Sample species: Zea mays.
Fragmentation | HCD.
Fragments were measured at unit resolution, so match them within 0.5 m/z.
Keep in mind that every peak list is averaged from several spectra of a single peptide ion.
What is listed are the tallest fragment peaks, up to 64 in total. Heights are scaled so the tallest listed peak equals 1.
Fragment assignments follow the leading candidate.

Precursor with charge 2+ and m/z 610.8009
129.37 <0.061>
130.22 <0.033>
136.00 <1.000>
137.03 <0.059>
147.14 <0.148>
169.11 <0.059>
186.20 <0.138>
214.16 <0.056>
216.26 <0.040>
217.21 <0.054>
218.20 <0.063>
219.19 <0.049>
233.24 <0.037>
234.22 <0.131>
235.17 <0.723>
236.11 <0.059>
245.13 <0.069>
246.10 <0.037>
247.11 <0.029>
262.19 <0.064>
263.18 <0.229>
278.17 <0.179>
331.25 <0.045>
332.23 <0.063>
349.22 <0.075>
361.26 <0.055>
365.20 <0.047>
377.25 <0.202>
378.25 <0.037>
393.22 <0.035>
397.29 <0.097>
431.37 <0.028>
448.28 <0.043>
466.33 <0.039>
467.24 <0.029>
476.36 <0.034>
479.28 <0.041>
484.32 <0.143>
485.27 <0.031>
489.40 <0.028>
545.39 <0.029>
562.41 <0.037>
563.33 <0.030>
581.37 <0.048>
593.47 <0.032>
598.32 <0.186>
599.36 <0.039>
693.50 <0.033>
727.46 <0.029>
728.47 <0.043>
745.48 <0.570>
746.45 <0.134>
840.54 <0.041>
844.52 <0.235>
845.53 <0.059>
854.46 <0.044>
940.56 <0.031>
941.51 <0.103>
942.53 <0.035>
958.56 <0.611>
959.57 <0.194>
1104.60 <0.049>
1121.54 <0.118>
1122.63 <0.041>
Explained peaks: y_1 +K = 147.14; y_2 +S = 234.22; y_3 +Y = 397.29; y_4 +S = 484.32; y_5 +N = 598.32; y_6 +F = 745.48; y_7 +V = 844.52; y_8 +N = 958.56; y_9 +Y = 1121.54; b_2 +VY = 263.18; b_3 +N = 377.25; b_4 +V = 476.36; y_2-18 = 216.26; y_2-17 = 217.21; y_4-18 = 466.33; y_5-17 = 581.37; y_6-18 = 727.46; y_6-17 = 728.47; y_8-18 = 940.56; y_8-17 = 941.51; y_9-17 = 1104.60; b_2-18 = 245.13; a_2 = 235.17; a_3 = 349.22; a_4 = 448.28; Imm-Y = 136.00; b_3 M+1 = 378.25; y_4 M+1 = 485.27; y_5 M+1 = 599.36; y_6 M+1 = 746.45; y_7 M+1 = 845.53; y_8-17 M+1 = 942.53; y_8 M+1 = 959.57; y_9 M+1 = 1122.63
Top candidate: VYNVFNSYSK
Posterior probability: 0.99
Other contenders: n/a
Mods: none; Monoisotopic mass: 1219.5873 Da; Intensity explained: 78%; Bonds covered: 9 of 9; From protein: Large ribosomal subunit protein bL20c (rpl20, P26566); Residues: 71-80